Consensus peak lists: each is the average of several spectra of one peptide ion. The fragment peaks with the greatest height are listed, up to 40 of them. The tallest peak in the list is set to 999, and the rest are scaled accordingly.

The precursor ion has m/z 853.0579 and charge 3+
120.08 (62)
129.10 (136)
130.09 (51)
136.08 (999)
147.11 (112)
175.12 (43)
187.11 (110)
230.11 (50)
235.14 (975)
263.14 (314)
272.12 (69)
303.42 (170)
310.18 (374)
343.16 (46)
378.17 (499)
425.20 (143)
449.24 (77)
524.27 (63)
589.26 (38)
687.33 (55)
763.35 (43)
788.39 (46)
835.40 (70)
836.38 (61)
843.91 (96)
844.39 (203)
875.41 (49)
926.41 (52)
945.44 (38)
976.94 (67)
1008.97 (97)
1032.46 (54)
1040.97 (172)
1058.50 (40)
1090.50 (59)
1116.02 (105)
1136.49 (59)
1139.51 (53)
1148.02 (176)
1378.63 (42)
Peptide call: YVDVGATYYFNKNM[+15.9949]STYVDYK (confident, 99%)
Mods: oxidation on M14
Molecular formula: C118H165N25O37S
Calculated monoisotopic mass: 2556.1519 Da
Intensity explained: 86%
From protein: Outer membrane porin C (ompC, P06996)
Protein positions: 318-338
Protein's organism: Escherichia coli
Peaks accounted for: 136.08 (Y immonium); 235.14 (a2); 378.17 (b3); 310.18 (y2); 263.14 (b2); 1148.02 (y19++); 1040.97 (y17++); 425.20 (y3); 129.10 (y1-H2O); 147.11 (y1); 1116.02 (y19-CH4SO++); 1008.97 (y17-CH4SO++); 272.12 (int. DVG); 976.94 (y15++); 524.27 (y4); 120.08 (F immonium); 836.38 (y13-NH3++); 1090.50 (y18++); 1136.49 (y9); 687.33 (y5); 1032.46 (b9); 1139.51 (y19-NH3++); 926.41 (y14++); 130.09 (y1-NH3); 230.11 (int. GAT); 875.41 (y7); 343.16 (int. DVGA); 788.39 (y6); 763.35 (y12++); 1378.63 (y11); 1058.50 (y18-CH4SO++)

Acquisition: Sample species: Escherichia coli. Fragmentation used: HCD.